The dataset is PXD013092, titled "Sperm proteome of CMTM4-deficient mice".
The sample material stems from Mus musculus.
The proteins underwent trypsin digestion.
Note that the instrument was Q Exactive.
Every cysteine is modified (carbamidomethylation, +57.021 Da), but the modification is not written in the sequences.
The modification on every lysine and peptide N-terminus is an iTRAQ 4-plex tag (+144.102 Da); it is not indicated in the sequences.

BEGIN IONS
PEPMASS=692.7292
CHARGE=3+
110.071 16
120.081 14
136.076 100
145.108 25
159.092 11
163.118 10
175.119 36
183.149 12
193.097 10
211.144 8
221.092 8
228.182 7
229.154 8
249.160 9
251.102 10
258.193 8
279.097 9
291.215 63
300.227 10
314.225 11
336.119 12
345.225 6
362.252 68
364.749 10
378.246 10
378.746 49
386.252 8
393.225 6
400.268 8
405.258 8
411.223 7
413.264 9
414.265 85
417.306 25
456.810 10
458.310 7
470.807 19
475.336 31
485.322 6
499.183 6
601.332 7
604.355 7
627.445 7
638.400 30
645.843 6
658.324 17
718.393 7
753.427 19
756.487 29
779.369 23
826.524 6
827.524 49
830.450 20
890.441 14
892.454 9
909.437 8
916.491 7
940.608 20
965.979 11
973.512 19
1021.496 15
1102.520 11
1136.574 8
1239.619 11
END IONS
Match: KPLEALYGYDYLAK (almost certain)
Modifications: only the fixed ones
Chemical formula: C91[13C]9H154N19[15N]3O25
Mass error: -0.5 ppm
Bond coverage: 12 of 13
Source protein: Serine hydrolase BPHL (Bphl, Q8R164)
Position in protein: 191-204
Measured neutral mass: 2075.166 Da
Stretches of unproven order: P2-L3
Interpreted peaks: 136.076 -> immonium Y; 414.265 -> b5++; 362.252 -> y2; 291.215 -> y1; 378.746 -> b4++; 827.524 -> b5; 475.336 -> y3; 638.400 -> y4; 756.487 -> b4; 417.306 -> b1; 145.108 -> tag ion; 940.608 -> b6; 470.807 -> b6++; 973.512 -> y7; 753.427 -> y5; 336.119 -> GYD internal; 183.149 -> PL-CO internal; 314.225 -> b3++; 251.102 -> YD-CO internal; 193.097 -> YG-CO internal; 279.097 -> YD internal; 221.092 -> YG internal; 211.144 -> PL internal; 405.258 -> b5-H2O++; 1136.574 -> y8; 458.310 -> y3-NH3; 411.223 -> PLEA internal; 627.445 -> b3; 916.491 -> y6; 499.183 -> YGYD internal; 345.225 -> y2-NH3